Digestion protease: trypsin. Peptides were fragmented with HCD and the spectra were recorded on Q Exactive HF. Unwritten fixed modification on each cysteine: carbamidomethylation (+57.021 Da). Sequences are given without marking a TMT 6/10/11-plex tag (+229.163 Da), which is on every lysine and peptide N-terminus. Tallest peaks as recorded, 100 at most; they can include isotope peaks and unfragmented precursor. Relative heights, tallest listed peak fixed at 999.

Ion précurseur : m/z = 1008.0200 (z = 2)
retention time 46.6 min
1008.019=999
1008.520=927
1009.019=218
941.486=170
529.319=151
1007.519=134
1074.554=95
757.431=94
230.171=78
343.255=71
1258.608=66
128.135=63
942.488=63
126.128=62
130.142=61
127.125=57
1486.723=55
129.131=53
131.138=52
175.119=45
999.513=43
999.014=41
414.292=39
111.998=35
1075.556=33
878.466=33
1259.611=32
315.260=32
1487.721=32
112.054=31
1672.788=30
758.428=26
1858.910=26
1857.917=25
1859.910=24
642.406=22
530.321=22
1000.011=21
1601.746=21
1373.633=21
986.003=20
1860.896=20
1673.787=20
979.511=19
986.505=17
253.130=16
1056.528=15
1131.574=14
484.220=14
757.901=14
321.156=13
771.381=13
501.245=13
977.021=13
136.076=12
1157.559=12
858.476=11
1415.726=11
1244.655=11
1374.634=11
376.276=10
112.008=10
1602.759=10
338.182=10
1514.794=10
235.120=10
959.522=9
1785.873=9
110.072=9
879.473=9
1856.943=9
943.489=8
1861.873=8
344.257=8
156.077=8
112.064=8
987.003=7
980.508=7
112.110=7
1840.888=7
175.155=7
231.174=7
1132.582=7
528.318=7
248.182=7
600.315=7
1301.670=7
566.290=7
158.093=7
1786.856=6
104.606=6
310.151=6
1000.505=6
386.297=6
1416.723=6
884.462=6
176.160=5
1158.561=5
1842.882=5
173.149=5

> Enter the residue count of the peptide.
16 amino acid residues.

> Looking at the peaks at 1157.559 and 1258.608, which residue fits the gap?
The distance between the peaks is 101.049, which fits the residue mass of threonine (T), 101.048.

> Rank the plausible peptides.
LADLDTTDGLGNVYYR
Certainty: firm

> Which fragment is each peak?
reporter 126.128; reporter 127.125; reporter 128.135; reporter 129.131; reporter 130.142; reporter 131.138; imm(Y) 136.076; y1-NH3+ 158.093; y1+ 175.119; tag ion 230.171; tag ion M+1 231.174; a1+ 315.260; y2-NH3+ 321.156; y2+ 338.182; b1+ 343.255; b1+ M+1 344.257; a2+ 386.297; b2+ 414.292; y3-NH3+ 484.220; y3+ 501.245; b3+ 529.319; b3+ M+1 530.321; y4+ 600.315; b4+ 642.406; b5+ 757.431; b5+ M+1 758.428; y6+ 771.381; b6+ 858.476; y7+ 884.462; y8+ 941.486; y8+ M+1 942.488; y8+ M+2 943.489; b7+ 959.522; precursor-H2O++ 999.014; precursor-H2O++ M+1 999.513; precursor-H2O++ M+2 1000.011; precursor-H2O++ M+3 1000.505; precursor++ 1008.019; precursor++ M+1 1008.520; precursor++ M+2 1009.019; b8+ 1074.554; b8+ M+1 1075.556; b9+ 1131.574; b9+ M+1 1132.582; y10+ 1157.559; y10+ M+1 1158.561; b10+ 1244.655; y11+ 1258.608; y11+ M+1 1259.611; b11+ 1301.670; y12+ 1373.633; y12+ M+1 1374.634; b12+ 1415.726; b12+ M+1 1416.723; y13+ 1486.723; y13+ M+1 1487.721; b13+ 1514.794; y14+ 1601.746; y14+ M+1 1602.759; y15+ 1672.788; y15+ M+1 1673.787

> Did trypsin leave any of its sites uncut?
No, none.

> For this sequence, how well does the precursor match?
By calculation the m/z is 1008.0178, which means an error of +2.2 ppm.

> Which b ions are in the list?
b1, b2, b3, b4, b5, b6, b7, b8, b9, b10, b11, b12 and b13.

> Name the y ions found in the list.
y1, y2, y3, y4, y6, y7, y8, y10, y11, y12, y13, y14 and y15.